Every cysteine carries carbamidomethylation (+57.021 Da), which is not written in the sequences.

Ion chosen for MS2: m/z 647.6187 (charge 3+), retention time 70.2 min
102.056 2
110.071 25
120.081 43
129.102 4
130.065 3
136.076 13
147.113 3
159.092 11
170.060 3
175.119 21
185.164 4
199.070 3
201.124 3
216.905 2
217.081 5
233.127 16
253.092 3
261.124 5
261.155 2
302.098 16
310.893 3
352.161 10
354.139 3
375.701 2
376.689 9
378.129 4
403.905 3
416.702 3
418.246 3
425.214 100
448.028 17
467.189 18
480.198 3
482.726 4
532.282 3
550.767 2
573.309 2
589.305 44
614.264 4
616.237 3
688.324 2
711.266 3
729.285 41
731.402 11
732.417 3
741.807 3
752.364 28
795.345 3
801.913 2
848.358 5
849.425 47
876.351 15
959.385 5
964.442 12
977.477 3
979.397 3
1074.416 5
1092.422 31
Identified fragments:
y1 +R: 175.119
y3 +KD: 418.246
y4 +N: 532.282
y5 +G: 589.305
y6 +Y: 752.364
y6^2: 376.689
y7 +P: 849.425
y7^2: 425.214
y8 +D: 964.442
y8^2: 482.726
y13^2: 795.345
b3 +[Acetyl]-ATH: 352.161
b4 +D: 467.189
b5 +F: 614.264
b6 +D: 729.285
b7 +F: 876.351
b9 +TD: 1092.422
y7-NH3^2: 416.702
b6-H2O: 711.266
b8-H2O: 959.385
b8-H2O^2: 480.198
b9-H2O: 1074.416
a7: 848.358
int. TD-H2O: 199.070
int. TD: 217.081
int. PY-CO: 233.127
int. HD: 253.092
int. PY: 261.124
int. THD: 354.139
int. DFD: 378.129
imm. H: 110.071
imm. F: 120.081
imm. Y: 136.076
Interpretation: [Acetyl]-ATHDFDFTDPYGNKDR 0.99
Mods: acetylation on the N-terminus
Error: +0.3 ppm
Bonds covered: 12 of 15
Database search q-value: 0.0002
Protein: Uncharacterized protein (At3g21080, A0A384KH04)
Precursor neutral mass: 1939.834 Da
Residues whose order the peaks leave open: A1-H3, K14-D15

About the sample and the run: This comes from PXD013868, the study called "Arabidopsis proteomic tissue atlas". The sample was prepared from Arabidopsis thaliana. Sample details: strain: Columbia-0; genotype: wild type. Enzymatic digestion was performed using trypsin. Spectra were acquired by HCD fragmentation; the instrument was Q Exactive HF.